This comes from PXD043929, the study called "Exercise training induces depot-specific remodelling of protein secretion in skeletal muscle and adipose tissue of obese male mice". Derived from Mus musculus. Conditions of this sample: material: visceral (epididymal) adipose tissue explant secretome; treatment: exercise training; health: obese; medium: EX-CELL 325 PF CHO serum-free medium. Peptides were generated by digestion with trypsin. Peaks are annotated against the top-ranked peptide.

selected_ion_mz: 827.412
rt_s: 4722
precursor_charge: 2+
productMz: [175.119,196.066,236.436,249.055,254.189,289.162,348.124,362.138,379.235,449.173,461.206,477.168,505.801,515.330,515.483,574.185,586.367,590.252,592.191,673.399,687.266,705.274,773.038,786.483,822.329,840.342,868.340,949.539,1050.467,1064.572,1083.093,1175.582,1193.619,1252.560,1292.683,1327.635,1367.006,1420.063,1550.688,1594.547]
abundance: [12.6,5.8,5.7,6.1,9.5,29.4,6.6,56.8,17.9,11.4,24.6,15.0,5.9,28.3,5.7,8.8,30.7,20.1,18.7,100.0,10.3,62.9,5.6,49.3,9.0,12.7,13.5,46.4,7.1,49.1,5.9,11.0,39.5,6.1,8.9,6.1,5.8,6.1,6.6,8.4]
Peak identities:
| m/z | ion |
|---|---|
| 175.119 | y1 |
| 289.162 | y2 |
| 515.330 | y4 |
| 586.367 | y5 |
| 673.399 | y6 |
| 786.483 | y7 |
| 949.539 | y8 |
| 1064.572 | y9 |
| 1193.619 | y10 |
| 1292.683 | y11 |
| 362.138 | b3 |
| 461.206 | b4 |
| 590.252 | b5 |
| 705.274 | b6 |
| 868.340 | b7 |
| 687.266 | b6-H2O |
| 840.342 | a7 |
| 249.055 | int. PC[Trioxidation] |
| 348.124 | int. PC[Trioxidation]V |
| 477.168 | int. PC[Trioxidation]VE |
| 592.191 | int. PC[Trioxidation]VED |
First choice: LPC[Trioxidation]VEDYLSAILNR, 85%; other, 15%
Modified residues: trioxidation on C3
Molecular formula: C71H116N18O25S
Calculated monoisotopic mass: 1652.8080 Da
Explained intensity: 81%
Protein: Albumin (Alb, P07724)
Location: 470-483
Observed mass: 1652.809 Da
Stretches of unproven order: L1-C3